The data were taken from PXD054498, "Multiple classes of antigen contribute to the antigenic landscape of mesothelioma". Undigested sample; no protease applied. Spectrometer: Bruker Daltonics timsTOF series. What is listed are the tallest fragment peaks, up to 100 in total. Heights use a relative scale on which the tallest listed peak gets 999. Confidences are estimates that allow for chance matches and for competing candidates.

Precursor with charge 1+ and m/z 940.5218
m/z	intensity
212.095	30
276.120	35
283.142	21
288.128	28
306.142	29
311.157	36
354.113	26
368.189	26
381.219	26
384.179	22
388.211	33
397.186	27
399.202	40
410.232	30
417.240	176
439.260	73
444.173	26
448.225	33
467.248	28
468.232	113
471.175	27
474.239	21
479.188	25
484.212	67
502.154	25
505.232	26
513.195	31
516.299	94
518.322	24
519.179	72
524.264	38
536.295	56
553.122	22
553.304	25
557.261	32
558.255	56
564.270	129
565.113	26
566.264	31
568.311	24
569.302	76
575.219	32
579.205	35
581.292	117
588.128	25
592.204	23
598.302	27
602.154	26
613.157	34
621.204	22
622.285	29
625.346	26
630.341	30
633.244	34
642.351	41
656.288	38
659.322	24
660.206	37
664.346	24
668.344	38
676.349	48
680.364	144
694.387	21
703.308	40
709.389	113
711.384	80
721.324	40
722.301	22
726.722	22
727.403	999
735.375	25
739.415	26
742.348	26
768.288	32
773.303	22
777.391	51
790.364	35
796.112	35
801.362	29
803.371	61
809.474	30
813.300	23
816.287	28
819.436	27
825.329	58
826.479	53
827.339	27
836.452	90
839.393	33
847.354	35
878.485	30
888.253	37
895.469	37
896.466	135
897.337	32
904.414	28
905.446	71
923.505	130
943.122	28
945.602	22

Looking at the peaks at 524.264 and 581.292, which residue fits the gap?
For a gap of 57.028, the match is glycine (G), with residue mass 57.021.

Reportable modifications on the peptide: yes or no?
No, there is none to report.

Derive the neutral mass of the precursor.
Applying (m/z − 1.00728) × 1 yields 939.515 Da.

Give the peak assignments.
m/z 727.403: y7+
m/z 417.240: y4+
m/z 680.364: b7+
m/z 923.505: parent-NH3+
m/z 564.270: b6-NH3+
m/z 581.292: b6+
m/z 516.299: y5+
m/z 826.479: y8+
m/z 777.391: b8-NH3+
m/z 524.264: b5+
m/z 311.157: b3+
m/z 410.232: int VPNV
m/z 630.341: y6+
m/z 809.474: y8-NH3+
m/z 467.248: int PNVGV
m/z 368.189: int PNVG
m/z 553.304: a6+

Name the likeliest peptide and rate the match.
NVPNVGVNK
ID confidence: 99%
Could also be: n/a